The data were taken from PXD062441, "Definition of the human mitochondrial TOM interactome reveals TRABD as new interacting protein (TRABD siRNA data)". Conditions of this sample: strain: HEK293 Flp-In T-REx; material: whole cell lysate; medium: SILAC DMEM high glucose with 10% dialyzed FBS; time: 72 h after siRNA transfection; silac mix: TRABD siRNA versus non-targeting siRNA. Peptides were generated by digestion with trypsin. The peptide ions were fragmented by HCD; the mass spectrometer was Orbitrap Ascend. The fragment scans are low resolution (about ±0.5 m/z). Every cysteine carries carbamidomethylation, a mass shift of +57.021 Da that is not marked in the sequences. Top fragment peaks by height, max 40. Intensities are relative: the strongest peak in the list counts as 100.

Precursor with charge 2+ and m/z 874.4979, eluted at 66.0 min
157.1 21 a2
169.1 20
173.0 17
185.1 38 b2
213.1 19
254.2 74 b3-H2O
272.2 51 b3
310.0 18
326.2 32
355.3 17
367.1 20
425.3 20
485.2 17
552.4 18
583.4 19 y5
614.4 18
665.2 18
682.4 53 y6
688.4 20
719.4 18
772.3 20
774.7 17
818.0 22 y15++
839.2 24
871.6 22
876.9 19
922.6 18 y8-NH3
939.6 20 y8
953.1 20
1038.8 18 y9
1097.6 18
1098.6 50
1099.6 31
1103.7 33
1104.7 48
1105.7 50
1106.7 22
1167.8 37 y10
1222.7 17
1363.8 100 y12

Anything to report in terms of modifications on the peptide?
Yes, this peptide has a heavy SILAC label on K16.

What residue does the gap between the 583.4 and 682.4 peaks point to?
Spacing 99.0 -> valine (V), residue mass 99.1.

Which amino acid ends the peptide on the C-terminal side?
Lysine (K)

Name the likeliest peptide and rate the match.
IASLPVEVQEVSLLDK[Label:13C(6)15N(2)] [0.99]